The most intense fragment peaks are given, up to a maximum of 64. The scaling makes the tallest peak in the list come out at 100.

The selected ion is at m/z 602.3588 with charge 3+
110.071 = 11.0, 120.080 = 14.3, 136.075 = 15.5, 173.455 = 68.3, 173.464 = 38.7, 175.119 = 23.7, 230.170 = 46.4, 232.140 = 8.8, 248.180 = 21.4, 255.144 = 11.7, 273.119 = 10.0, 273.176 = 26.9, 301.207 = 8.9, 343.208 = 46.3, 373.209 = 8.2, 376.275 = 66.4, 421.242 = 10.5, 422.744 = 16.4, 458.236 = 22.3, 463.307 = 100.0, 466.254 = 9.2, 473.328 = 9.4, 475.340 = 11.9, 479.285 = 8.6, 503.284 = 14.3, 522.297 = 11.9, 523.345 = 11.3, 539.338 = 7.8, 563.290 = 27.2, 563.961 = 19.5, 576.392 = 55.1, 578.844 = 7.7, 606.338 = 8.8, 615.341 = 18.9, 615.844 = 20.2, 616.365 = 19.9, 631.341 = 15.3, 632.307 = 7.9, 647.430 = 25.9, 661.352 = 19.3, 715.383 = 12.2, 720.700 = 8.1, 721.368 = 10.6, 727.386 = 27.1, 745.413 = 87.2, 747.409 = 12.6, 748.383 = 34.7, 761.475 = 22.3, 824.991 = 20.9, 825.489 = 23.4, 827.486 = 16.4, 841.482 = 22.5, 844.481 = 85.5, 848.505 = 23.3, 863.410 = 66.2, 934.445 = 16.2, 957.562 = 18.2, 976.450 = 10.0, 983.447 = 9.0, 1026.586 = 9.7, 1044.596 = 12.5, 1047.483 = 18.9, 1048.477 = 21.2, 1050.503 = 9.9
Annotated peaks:
230.170: whole tag
273.119: internal SNA
376.275: y1
463.307: y2
503.284: b2
576.392: y3
616.365: b3
647.430: y4
745.413: b4
761.475: y5
844.481: b5
848.505: y6
957.562: b6
1026.586: b7-H2O
1044.596: b7
Best candidate: (tmt)-C(cam)IIEVLSNALSK(tmt), 99%
PTMs: a TMT 6/10/11-plex tag on the N-terminus, carbamidomethylation on C1 and a TMT 6/10/11-plex tag on K12
Elemental formula: C74[13C]8H143N17[15N]2O23S
Monoisotopic mass: 1804.0534 Da
Explained intensity: 40%
Bond coverage: 10 of 11
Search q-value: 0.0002
Neutral mass: 1804.055 Da

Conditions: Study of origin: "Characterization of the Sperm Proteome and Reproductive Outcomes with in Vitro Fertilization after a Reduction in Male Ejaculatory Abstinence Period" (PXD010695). The sample was sourced from Homo sapiens. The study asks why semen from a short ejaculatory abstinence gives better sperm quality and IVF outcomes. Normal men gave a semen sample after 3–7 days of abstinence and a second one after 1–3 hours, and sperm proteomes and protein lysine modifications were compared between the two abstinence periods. Sample conditions: material: sperm from semen; clinical group: normal. The protease here was trypsin. Run on Orbitrap Fusion, fragmented with HCD.